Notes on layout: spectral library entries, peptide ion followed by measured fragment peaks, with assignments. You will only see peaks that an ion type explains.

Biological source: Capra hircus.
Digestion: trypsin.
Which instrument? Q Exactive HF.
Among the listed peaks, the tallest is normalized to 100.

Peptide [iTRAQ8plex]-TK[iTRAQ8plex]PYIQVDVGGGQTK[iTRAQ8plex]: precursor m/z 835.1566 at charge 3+
101.07 / 22 (immonium Q)
300.13 / 16 (int GGGQ)
305.21 / 57 (cleaved tag)
406.26 / 44 (b1)
410.78 / 30 (b2-H2O++)
419.78 / 93 (b2++)
451.31 / 47 (y1)
502.26 / 20 (int PYIQ)
534.35 / 29 (y2-H2O)
549.84 / 100 (b4++)
552.37 / 48 (y2)
606.38 / 88 (b5++)
670.41 / 87 (b6++)
777.46 / 88 (b8++)
794.47 / 50 (y5)
820.55 / 32 (b2-H2O)
838.56 / 27 (b2)
851.48 / 67 (y6)
950.55 / 30 (y7)
1065.60 / 29 (y8)
Confidence in the match: 0.99

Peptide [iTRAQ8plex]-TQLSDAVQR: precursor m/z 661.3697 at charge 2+
158.09 / 14 (y1-NH3)
175.12 / 74 (y1)
286.15 / 17 (y2-NH3)
406.26 / 23 (b1)
473.28 / 100 (y4)
534.31 / 17 (b2)
588.31 / 16 (y5)
675.34 / 22 (y6)
788.43 / 22 (y7)
849.47 / 25 (b5)
916.49 / 33 (y8)
Confidence in the match: 0.99

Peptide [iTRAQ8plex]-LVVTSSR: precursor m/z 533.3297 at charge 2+
112.09 / 25 (immonium R-NH3)
158.09 / 33 (y1-NH3)
175.12 / 100 (y1)
245.12 / 24 (y2-NH3)
332.16 / 15 (y3-NH3)
418.29 / 82 (b1)
433.20 / 19 (y4-NH3)
450.23 / 21 (y4)
517.36 / 41 (b2)
549.30 / 43 (y5)
616.43 / 12 (b3)
648.37 / 86 (y6)
Confidence in the match: 0.90

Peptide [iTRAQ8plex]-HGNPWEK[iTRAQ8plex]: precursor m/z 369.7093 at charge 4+
102.05 / 27 (immonium E)
110.07 / 93 (immonium H)
159.09 / 65 (immonium W)
172.07 / 3 (int GN)
221.64 / 50 (b1++)
250.15 / 32 (b2++)
298.16 / 13 (b3-H2O++)
298.66 / 3 (b3-NH3++)
305.21 / 12 (cleaved tag)
307.17 / 100 (b3++)
355.70 / 23 (b4++)
414.28 / 7 (a1)
442.27 / 14 (b1)
451.31 / 31 (y1)
499.29 / 7 (b2)
562.35 / 8 (y2-H2O)
580.36 / 10 (y2)
613.33 / 32 (b3)
Confidence in the match: 0.98